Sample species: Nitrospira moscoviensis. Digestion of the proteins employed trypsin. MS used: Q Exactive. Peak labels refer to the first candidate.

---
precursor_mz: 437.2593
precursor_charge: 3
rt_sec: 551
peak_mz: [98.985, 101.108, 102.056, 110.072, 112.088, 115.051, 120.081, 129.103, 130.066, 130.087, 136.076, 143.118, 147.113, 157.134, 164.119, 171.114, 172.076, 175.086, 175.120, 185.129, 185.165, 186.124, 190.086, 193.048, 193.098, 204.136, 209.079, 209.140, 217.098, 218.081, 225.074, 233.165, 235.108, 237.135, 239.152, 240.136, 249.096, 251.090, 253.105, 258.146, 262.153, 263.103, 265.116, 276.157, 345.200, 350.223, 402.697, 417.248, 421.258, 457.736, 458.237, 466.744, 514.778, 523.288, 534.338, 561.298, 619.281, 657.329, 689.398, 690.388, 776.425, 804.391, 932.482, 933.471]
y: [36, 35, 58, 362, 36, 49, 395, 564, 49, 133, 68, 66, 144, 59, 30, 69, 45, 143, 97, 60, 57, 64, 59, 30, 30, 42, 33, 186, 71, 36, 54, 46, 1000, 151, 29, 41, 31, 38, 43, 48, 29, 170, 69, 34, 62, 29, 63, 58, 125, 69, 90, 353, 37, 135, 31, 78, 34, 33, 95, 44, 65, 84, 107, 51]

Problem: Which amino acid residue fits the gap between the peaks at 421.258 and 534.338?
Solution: They sit 113.080 apart, and that matches leucine or isoleucine (L/I) (residue mass 113.084).

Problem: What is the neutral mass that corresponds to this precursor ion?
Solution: M = (m/z − 1.00728) × 3 = 1308.756 Da.

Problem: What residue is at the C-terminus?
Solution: K, that is, lysine.

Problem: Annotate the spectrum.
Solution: y1 (147.113), y2 (204.136), y5 (417.248), y8 (689.398), y8 2+ (345.200), y9 (776.425), b2 (237.135), b3 (350.223), b4 (421.258), b5 (534.338), y1-H2O (129.103), y1-NH3 (130.087), y2-H2O (186.124), b7-H2O (690.388), a2 (209.140), imm K (101.108), imm H (110.072)

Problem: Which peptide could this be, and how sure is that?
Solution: HVIAISSGKGGVGK
Conf.: confident
Next best: none

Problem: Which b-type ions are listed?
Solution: b2, b3, b4 and b5.

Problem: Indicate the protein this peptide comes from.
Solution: Iron-sulfur cluster carrier protein (mrp, A0A0K2GD16), residues 24 to 37.